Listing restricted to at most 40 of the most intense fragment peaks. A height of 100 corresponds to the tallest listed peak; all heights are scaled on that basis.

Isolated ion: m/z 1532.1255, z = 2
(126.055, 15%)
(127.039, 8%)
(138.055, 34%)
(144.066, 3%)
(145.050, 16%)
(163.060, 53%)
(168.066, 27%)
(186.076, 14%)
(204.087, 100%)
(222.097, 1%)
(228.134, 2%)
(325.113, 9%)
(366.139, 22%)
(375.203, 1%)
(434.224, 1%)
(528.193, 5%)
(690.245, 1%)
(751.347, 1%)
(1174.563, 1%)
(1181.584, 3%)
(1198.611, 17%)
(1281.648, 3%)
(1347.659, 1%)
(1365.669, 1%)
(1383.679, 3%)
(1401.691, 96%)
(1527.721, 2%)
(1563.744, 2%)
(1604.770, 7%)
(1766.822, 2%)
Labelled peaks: 434.22 y4 | 228.13 b2 | 375.20 b3 | 138.06 ox HexNAc fragment | 144.07 ox HexNAc fragment | 168.07 ox HexNAc-2H2O | 186.08 ox HexNAc-H2O | 204.09 ox HexNAc | 366.14 ox HexHexNAc | 528.19 ox Hex2HexNAc | 1198.61 Y0 | 1401.69 Y1 | 1604.77 Y2 | 1766.82 Y3
Best candidate: INFYLN[+1864.6342]GTEK
Chance of being right: 90%
PTMs: an N-glycan of composition HexNAc2Hex9 on N6
Theoretical neutral mass: 3062.2372 Da
Error: -0.2 ppm

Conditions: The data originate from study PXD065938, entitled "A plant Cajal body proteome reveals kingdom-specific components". Biological source: Nicotiana benthamiana. Sample conditions: material: leaf; extract: streptavidin-enriched biotinylated proteins; treatment: biotin labelling; method: Q Exactive HF, top7; pooled peak list. Digestion: trypsin. Fragment m/z values are singly charged equivalents where a charge could be assigned, and as recorded otherwise.